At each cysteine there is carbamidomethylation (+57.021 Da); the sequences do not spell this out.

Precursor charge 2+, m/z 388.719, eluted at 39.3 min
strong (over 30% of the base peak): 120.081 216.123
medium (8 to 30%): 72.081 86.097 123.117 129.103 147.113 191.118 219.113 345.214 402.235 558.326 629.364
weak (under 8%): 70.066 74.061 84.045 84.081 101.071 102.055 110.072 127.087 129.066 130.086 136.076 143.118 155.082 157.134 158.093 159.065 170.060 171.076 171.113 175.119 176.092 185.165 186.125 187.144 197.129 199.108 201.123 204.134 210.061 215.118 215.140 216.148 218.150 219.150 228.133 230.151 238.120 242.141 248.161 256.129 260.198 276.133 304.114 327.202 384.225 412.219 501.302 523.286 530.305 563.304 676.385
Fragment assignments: 147.113 (y1 +K); 248.161 (y2 +T); 345.214 (y3 +P); 402.235 (y4 +G); 501.302 (y5 +V); 558.326 (y6 +G); 629.364 (y7 +A); 219.113 (b2 +FA); 276.133 (b3 +G); 129.103 (y1-H2O); 130.086 (y1-NH3); 230.151 (y2-H2O); 327.202 (y3-H2O); 384.225 (y4-H2O); 191.118 (a2); 101.071 (int(AG-CO)); 127.087 (int(GP-CO)); 129.066 (int(AG)); 155.082 (int(GP)); 171.113 (int(PT-CO)); 199.108 (int(PT)); 228.133 (int(AGV)); 238.120 (int(GPT-H2O)); 256.129 (int(GPT)); 70.066 (imm(P)); 72.081 (imm(V)); 74.061 (imm(T)); 84.081 (imm(K-NH3)); 120.081 (imm(F))
Match: FAGVGPTK [0.99]
PTMs: none; Chemical formula: C36H57N9O10; Explained intensity: 60%; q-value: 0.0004; Protein: Amine oxidase (C34H4.1, O45144); Precursor neutral mass: 775.423 Da; Order not shown by the fragments: none

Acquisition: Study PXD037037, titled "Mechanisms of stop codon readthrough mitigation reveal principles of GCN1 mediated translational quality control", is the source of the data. Organisms in this study: Caenorhabditis elegans and Homo sapiens. Proteins were proteolysed with trypsin. Precursors were fragmented using HCD; instrument: Q Exactive HF.